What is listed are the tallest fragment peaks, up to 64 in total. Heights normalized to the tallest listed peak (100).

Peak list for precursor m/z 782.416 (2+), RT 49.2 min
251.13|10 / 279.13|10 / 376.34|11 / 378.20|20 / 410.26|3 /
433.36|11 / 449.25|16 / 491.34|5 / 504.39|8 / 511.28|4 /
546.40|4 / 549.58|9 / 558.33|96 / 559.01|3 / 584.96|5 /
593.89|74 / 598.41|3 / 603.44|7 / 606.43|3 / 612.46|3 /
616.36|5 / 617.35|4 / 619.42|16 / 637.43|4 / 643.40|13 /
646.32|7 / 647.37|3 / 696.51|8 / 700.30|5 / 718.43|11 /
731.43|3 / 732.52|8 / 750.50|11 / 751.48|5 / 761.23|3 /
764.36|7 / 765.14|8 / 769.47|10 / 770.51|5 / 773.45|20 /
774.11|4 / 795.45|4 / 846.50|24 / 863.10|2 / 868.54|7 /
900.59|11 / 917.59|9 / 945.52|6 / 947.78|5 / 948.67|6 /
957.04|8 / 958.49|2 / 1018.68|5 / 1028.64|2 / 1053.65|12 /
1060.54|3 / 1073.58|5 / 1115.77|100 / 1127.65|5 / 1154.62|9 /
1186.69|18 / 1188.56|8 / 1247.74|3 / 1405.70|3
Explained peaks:
376.34 y1
504.39 y2
619.42 y3
732.52 y4
846.50 y5
917.59 y6
1018.68 y7
1115.77 y8
558.33 y8^2
1186.69 y9
593.89 y9^2
643.40 y10^2
279.13 b2
378.20 b3
449.25 b4
546.40 b5
647.37 b6
718.43 b7
945.52 b9
1060.54 b10
1188.56 b11
900.59 y6-NH3
549.58 y8-H2O^2
700.30 b7-H2O
251.13 a2
773.45 parent-H2O^2
Possible peptides:
#1 DYVAPTANLDQK[TMT6plex], 0.99
Modified residues: a TMT 6/10/11-plex tag on K12 | Molecular formula: C66[13C]4H111N16[15N]O23 | Monoisotopic mass: 1562.8143 Da | Backbone bonds with an ion: 10 of 11 | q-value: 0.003 | Protein match: Staphylococcal nuclease domain-containing protein 1 (SND1, Q7KZF4) | Residues: 328-339 | Measured neutral mass: 1562.817 Da | Residues the ladder does not order: D1-Y2

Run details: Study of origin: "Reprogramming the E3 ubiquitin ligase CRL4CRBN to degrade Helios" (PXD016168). Derived from Homo sapiens. Digestion enzyme: trypsin. How were the spectra acquired? On Orbitrap Fusion Lumos, using CID. Fragment tolerance: 0.5 m/z.